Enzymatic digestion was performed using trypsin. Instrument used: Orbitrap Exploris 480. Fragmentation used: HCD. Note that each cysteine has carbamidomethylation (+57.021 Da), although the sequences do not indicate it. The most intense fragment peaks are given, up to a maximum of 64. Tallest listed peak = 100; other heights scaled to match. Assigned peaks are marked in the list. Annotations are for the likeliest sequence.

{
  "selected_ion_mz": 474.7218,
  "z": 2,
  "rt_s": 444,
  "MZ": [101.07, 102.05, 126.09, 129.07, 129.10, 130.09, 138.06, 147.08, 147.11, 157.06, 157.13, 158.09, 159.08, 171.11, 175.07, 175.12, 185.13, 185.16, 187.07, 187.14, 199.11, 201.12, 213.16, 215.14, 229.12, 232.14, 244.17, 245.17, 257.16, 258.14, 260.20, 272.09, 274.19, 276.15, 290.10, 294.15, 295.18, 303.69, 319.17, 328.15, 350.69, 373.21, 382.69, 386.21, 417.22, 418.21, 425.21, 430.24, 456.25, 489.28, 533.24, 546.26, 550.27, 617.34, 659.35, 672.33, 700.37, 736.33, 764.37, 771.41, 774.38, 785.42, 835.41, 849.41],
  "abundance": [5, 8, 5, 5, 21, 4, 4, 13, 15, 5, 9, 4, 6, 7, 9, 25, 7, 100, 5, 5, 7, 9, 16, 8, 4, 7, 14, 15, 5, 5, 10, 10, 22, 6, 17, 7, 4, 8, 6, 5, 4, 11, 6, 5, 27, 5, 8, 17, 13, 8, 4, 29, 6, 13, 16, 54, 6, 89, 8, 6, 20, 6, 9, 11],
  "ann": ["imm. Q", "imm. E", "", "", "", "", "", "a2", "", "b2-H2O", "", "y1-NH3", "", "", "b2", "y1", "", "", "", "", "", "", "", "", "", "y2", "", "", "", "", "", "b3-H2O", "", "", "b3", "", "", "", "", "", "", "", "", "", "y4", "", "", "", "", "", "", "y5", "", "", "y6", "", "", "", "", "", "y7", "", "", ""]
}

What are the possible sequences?
* SSDLEGQGR (very high)

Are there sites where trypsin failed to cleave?
Missed sites: 0.